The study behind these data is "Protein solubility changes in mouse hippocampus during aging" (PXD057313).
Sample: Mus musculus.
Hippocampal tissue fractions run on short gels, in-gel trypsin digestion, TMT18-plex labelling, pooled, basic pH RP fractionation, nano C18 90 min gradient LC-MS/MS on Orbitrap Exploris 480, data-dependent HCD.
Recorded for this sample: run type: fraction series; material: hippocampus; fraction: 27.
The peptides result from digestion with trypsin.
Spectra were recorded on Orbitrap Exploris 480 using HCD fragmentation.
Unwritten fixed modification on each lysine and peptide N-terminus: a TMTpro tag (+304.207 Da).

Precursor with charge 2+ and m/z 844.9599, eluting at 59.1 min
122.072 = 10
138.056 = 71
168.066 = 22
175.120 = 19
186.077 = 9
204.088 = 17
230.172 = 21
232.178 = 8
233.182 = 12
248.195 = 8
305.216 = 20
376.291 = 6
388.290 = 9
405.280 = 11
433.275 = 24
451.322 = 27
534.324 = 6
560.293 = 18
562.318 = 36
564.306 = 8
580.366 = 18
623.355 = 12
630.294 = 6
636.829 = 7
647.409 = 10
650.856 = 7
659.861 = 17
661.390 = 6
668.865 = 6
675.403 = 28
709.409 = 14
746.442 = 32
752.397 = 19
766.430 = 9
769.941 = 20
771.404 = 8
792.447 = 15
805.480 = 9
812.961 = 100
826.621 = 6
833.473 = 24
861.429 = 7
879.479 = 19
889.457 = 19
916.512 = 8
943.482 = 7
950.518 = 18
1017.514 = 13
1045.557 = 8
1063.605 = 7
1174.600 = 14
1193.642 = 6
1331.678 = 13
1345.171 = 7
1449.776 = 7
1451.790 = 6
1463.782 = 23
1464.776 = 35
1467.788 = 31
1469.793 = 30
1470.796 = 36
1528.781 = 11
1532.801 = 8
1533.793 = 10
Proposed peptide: QELASM(ox)EEK
Estimated confidence: firm
PTMs: oxidation on M6 | Chemical formula: C59[13C]14H123N13[15N]4O25S | Calculated mass: 1687.8948 Da | Error: +6.2 ppm | Neutral mass: 1687.905 Da | Order taken from the database: none
Peaks accounted for: 812.961 p-CH4SO 2+, 562.318 b2, 746.442 b4, 675.403 b3, 451.322 y1, 433.275 b1, 833.473 b5, 305.216 intact tag, 879.479 y5-CH4SO, 580.366 y2, 950.518 y6-CH4SO, 792.447 y4-CH4SO, 1174.600 b8-CH4SO, 709.409 y3, 405.280 a1, 647.409 a3, 805.480 a5, 564.306 y7 2+, 916.512 b6-CH4SO, 1045.557 b7-CH4SO, 1063.605 y7-CH4SO, 943.482 y5, 534.324 a2